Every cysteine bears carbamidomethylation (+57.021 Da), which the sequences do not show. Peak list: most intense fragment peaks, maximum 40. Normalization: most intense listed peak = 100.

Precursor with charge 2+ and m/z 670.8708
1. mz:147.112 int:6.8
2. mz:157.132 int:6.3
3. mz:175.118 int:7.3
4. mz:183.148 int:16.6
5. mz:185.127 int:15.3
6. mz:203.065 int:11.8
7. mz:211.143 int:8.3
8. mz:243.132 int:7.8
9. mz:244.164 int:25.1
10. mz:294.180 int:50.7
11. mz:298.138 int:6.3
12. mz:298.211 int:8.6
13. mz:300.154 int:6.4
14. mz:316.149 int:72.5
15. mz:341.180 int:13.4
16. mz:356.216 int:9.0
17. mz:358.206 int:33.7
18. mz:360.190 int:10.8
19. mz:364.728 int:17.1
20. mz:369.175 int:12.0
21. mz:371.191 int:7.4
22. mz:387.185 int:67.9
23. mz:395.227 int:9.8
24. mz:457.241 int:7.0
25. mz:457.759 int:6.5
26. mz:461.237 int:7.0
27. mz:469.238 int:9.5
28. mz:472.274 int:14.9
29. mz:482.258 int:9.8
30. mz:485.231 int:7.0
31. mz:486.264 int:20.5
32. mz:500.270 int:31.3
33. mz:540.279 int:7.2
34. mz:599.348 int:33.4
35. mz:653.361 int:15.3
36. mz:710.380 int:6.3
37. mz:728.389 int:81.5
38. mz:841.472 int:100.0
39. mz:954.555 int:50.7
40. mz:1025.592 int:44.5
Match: SDIALIQIQDPK (99%)
Modifications: none
Monoisotopic mass: 1339.7347 Da
Precursor error: -5.7 ppm
Bond coverage: 7 of 11
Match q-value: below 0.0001
Neutral mass: 1339.727 Da
Residues whose order the peaks leave open: S1-D2, Q7-D10
Ion assignments:
  147.11 y1
  157.13 internal IA-CO
  185.13 internal IA
  203.07 b2
  244.16 y2
  298.14 b3-H2O
  298.21 internal IAL
  300.15 internal DIA
  316.15 b3
  341.18 y3-H2O
  369.18 b4-H2O
  387.19 b4
  469.24 y4-H2O
  472.27 a5
  482.26 b5-H2O
  485.23 internal QIQD
  500.27 b5
  710.38 y6-H2O
  728.39 y6
  841.47 y7
  954.56 y8
  1025.59 y9

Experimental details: Proteolysis was carried out with trypsin. Mass spectrometer: Orbitrap Fusion Lumos. Fragmentation method: HCD.